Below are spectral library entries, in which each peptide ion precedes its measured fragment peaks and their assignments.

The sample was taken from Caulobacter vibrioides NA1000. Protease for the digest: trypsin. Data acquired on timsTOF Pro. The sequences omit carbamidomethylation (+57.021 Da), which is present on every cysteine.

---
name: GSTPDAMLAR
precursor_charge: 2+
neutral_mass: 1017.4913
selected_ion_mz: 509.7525
mzs: [201.103, 284.123, 296.121, 339.166, 359.239, 406.707, 436.422, 437.725, 443.717, 458.236, 463.232, 490.280, 500.257, 500.724, 500.741, 502.229, 515.445, 561.317, 590.288, 676.344, 686.331, 688.336, 703.374, 755.379, 756.385, 773.372, 773.397, 846.450, 856.434, 875.449, 982.474]
intensities: [0.012, 0.035, 0.043, 0.014, 0.047, 0.014, 0.011, 0.021, 0.010, 0.012, 0.020, 0.128, 0.013, 0.022, 0.015, 0.016, 0.012, 0.182, 0.036, 0.314, 0.012, 0.016, 0.014, 0.028, 0.030, 0.012, 1.000, 0.020, 0.229, 0.021, 0.013]
ann: [null, "PDA internal", null, null, "y3", null, null, "y8(2+)", null, null, null, "y4", null, null, null, null, null, "y5", null, "y6", null, null, null, "y7-H2O", null, null, "y7", null, "y8-H2O", null, null]
Certainty: near certain

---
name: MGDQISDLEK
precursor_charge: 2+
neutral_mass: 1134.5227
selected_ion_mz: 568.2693
mzs: [225.120, 276.155, 301.114, 321.120, 342.105, 394.207, 404.156, 407.718, 414.198, 418.145, 427.186, 432.154, 461.224, 474.237, 485.225, 499.229, 500.215, 501.229, 504.267, 517.243, 524.229, 529.219, 545.228, 559.777, 560.751, 570.331, 574.286, 591.294, 591.306, 595.358, 704.379, 815.415, 832.438, 841.376, 858.380, 930.417, 947.443, 947.472, 987.472, 1004.495]
intensities: [0.064, 0.065, 0.068, 0.139, 0.057, 0.062, 0.061, 0.110, 0.174, 0.077, 0.063, 0.209, 0.073, 0.065, 0.062, 0.110, 0.062, 0.072, 0.263, 0.175, 0.069, 0.067, 0.087, 0.071, 0.057, 0.070, 0.137, 0.771, 0.284, 0.067, 0.651, 0.319, 0.140, 0.071, 0.094, 0.058, 0.091, 0.308, 0.141, 1.000]
ann: [null, "y2", "GDQ internal", null, null, null, "a4", "y7-H2O(2+)", "GDQI internal", null, null, "b4", null, "y8(2+)", null, null, null, null, "y4", null, null, null, null, null, null, null, null, "y5", null, null, "y6", "y7-NH3", "y7", null, null, null, null, "y8", "y9-NH3", "y9"]
Certainty: near certain

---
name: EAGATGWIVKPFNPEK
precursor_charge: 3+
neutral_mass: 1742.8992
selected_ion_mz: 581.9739
mzs: [240.098, 244.108, 272.173, 274.187, 331.124, 345.152, 357.193, 359.174, 366.701, 382.183, 397.682, 412.183, 422.483, 427.203, 458.242, 478.010, 479.781, 484.757, 509.610, 519.649, 536.813, 542.628, 542.956, 629.348, 635.322, 637.279, 657.863, 686.855, 699.883, 731.372, 734.390, 743.909, 763.403, 859.469, 958.542, 1071.602, 1415.769, 1543.832, 1613.866, 1707.898]
intensities: [0.094, 0.043, 0.072, 0.042, 0.048, 0.063, 0.052, 0.061, 0.045, 0.039, 0.049, 0.082, 0.063, 0.048, 0.057, 0.040, 0.052, 0.046, 0.100, 0.046, 0.065, 0.043, 0.054, 0.155, 0.042, 0.071, 0.282, 0.049, 0.122, 0.332, 0.045, 0.098, 0.052, 0.164, 0.102, 0.117, 1.000, 0.619, 0.104, 0.275]
ann: ["b3-H2O", "GW internal", null, null, null, null, "GWI internal", "PFN internal", null, null, null, "b5-H2O", null, null, "TGWI internal", null, null, null, null, null, null, null, null, "y10(2+)", null, null, "y11(2+)", null, "y12-NH3(2+)", "y6", null, "y13(2+)", "y14-H2O(2+)", "y7", "y8", "y9", "y12", "y14", null, null]
Certainty: near certain

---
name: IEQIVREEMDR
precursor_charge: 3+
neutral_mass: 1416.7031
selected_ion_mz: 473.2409
mzs: [319.494, 341.014, 355.480, 358.122, 386.557, 409.679, 422.968, 428.148, 437.826, 463.267, 467.724, 491.176, 497.316, 499.727, 518.231, 519.804, 528.246, 553.225, 571.277, 581.782, 589.807, 600.236, 601.230, 643.820, 644.297, 653.350, 663.252, 663.322, 679.263, 741.403, 755.416, 818.359, 858.452, 919.441, 984.440, 1001.471, 1047.518, 1158.558, 1175.589, 1304.628]
intensities: [0.031, 0.051, 0.033, 0.043, 0.043, 0.035, 0.042, 0.041, 0.045, 0.034, 0.089, 0.039, 0.030, 0.028, 0.033, 0.031, 0.037, 0.031, 0.053, 0.041, 0.042, 0.041, 0.039, 0.051, 0.103, 0.049, 0.032, 0.027, 0.078, 0.027, 0.030, 0.035, 0.028, 0.027, 0.029, 0.027, 0.207, 0.266, 0.522, 1.000]
ann: [null, null, null, null, null, "y6-NH3(2+)", null, null, null, null, "y7(2+)", null, "QIVR internal", null, null, null, null, null, null, null, null, null, null, "y10-H2O(2+)", "y10-NH3(2+)", null, null, null, "y5", null, null, "y6-NH3", null, null, null, null, "y8", "y9-NH3", "y9", "y10"]
Certainty: near certain

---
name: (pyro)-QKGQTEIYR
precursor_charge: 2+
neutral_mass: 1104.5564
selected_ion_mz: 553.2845
mzs: [241.128, 269.155, 279.146, 297.151, 304.109, 314.183, 338.181, 339.203, 400.168, 408.187, 425.199, 425.218, 435.245, 451.263, 526.263, 528.771, 535.765, 544.279, 555.234, 555.286, 580.311, 627.331, 637.288, 643.280, 655.308, 681.356, 681.378, 684.363, 704.837, 740.391, 750.350, 788.379, 809.416, 848.430, 849.412, 851.420, 866.437, 914.442, 1088.549, 1105.563]
intensities: [0.017, 0.020, 0.038, 0.016, 0.021, 0.024, 0.047, 0.020, 0.020, 0.027, 0.027, 0.022, 0.018, 0.052, 0.029, 0.026, 0.032, 0.123, 0.017, 0.024, 0.122, 0.023, 0.042, 0.017, 0.042, 0.327, 0.020, 0.021, 0.024, 0.020, 0.016, 0.016, 0.022, 0.017, 0.071, 0.025, 0.273, 0.016, 0.115, 1.000]
ann: [null, null, "b3-H2O", "b3", null, "KGQ internal", "y2", null, null, "b4-NH3", null, "b4", null, "y3", "b5", null, null, "precursor-H2O(2+)", null, null, "y4", null, "b6-H2O", null, "b6", "y5", null, null, null, null, null, null, "y6", "y7-H2O", "y7-NH3", null, "y7", "b8-NH3", null, "precursor"]
Certainty: near certain